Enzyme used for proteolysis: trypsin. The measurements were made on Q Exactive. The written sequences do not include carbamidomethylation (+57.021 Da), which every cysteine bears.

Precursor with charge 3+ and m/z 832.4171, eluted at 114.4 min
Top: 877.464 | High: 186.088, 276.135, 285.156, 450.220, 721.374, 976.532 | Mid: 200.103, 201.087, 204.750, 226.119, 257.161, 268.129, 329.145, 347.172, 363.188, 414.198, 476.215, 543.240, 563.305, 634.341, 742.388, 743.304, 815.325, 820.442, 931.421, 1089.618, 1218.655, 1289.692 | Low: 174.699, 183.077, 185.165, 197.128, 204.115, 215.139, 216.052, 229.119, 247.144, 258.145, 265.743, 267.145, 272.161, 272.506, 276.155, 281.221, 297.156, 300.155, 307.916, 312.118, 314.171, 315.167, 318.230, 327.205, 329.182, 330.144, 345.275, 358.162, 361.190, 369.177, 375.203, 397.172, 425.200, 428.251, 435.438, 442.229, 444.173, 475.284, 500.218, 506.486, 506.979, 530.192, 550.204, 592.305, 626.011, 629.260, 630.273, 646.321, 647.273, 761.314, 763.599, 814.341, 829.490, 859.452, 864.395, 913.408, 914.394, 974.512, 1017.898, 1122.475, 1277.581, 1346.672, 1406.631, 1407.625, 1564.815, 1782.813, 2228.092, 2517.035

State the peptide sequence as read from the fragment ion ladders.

The precursor's neutral mass is 2494.229 Da, given m/z 832.4171 and charge 3+.

y series, reading in from the C-terminus, initial value water plus a proton (19.018):
y2 276.155: +257.137 = a mass that would fit E + K, or R + T
y3 363.188: +87.033 = S
y4 450.220: +87.032 = S
y5 563.305: +113.085 = L/I
y6 634.341: +71.036 = A
y7 721.374: +87.033 = S
y8 820.442: +99.068 = V
y9 877.464: +57.022 = G
y10 976.532: +99.068 = V
y11 1089.618: +113.086 = L/I
y12 1218.655: +129.037 = E
y13 1289.692: +71.037 = A
y15 1564.815: +275.123 = a mass that would fit F + Q, or K + M(+15.99)
From the last y ion to the whole peptide (MH+): 930.42 = an unassigned stretch

Take a proton (1.007) as the start and read the b series from the N-terminus:
b2 186.088: +185.081 = a mass that would fit A + N, or G + Q
b3 285.156: +99.068 = V
b4 414.198: +129.042 = E
b5 543.240: +129.042 = E
b6 630.273: +87.033 = S
b7 761.314: +131.041 = M
b9 931.421: +170.107 = a mass that would fit A + V, or G + L/I
b(n) 1277.581: +346.160 = an unassigned stretch
b(n) 1406.631: +129.050 = E

The steps fix <gap 185.081>VEESM<gap 170.107><gap 275.123>AELVGVSALSS<gap 257.137>, where a mass stands for residues that they leave open. L = Leu or Ile.

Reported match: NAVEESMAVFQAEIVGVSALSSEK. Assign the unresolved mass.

- NA: calculated 185.080, observed 185.081
- AV: calculated 170.106, observed 170.107
- FQ: calculated 275.127, observed 275.123
- EK: calculated 257.138, observed 257.137
Peptide mass: 2494.226 Da (calculated).

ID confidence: very strong
Matched peaks:
ion	m/z
y2	276.155
y3	363.188
y4	450.220
y5	563.305
y6	634.341
y7	721.374
y7++	361.190
y8	820.442
y9	877.464
y10	976.532
y11	1089.618
y12	1218.655
y13	1289.692
y15	1564.815
b2	186.088
b3	285.156
b4	414.198
b5	543.240
b6	630.273
b7	761.314
b9	931.421
b12	1277.581
b13	1406.631
y2-H2O	258.145
y9-H2O	859.452
b3-H2O	267.145
b3-NH3	268.129
b4-NH3	397.172
b7-H2O	743.304
b8-H2O	814.341
b8-NH3	815.325
b9-H2O	913.408
b9-NH3	914.394
a3	257.161
internal AE-H2O	183.077
internal QA	200.103
internal AE	201.087
internal VE	229.119
internal VF	247.144
internal SAL	272.161
internal FQ	276.135
internal AVE	300.155
internal AEI	314.171
internal GVSA	315.167
internal QAE	329.145
internal FQA	347.172
internal VEE	358.162
internal VFQ	375.203
internal QAEI	442.229
internal FQAE	476.215
b13 iso1	1407.625